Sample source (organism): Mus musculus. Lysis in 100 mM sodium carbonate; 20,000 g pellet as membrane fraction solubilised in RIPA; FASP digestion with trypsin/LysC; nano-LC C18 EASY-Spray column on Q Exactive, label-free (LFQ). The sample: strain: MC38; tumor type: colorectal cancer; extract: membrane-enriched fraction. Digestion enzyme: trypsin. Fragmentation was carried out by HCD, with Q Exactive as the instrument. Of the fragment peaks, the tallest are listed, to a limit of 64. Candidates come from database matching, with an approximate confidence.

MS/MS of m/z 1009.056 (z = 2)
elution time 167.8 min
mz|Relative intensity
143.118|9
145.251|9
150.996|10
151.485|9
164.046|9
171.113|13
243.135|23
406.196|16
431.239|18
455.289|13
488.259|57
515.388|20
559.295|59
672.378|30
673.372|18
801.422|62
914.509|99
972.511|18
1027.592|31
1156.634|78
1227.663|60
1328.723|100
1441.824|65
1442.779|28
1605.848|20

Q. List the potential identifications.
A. AVLEYLTAEILELAGNAAR
Conf.: near certain, 99%

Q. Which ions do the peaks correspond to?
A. {"a2": 143.118, "b2": 171.113, "internal LE": 243.135, "internal LEY": 406.196, "y4": 431.239, "y5": 488.259, "y6": 559.295, "y7": 672.378, "y8": 801.422, "y9": 914.509, "b9-H2O": 972.511, "y10": 1027.592, "y11": 1156.634, "y12": 1227.663, "y13": 1328.723, "y14": 1441.824}

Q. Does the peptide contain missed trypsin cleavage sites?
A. It has none.

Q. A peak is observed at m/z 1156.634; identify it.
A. The identity of the m/z 1156.634 peak is y11: the last 11 residues (EILELAGNAAR), charge 1+.

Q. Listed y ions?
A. y4, y5, y6, y7, y8, y9, y10, y11, y12, y13 and y14.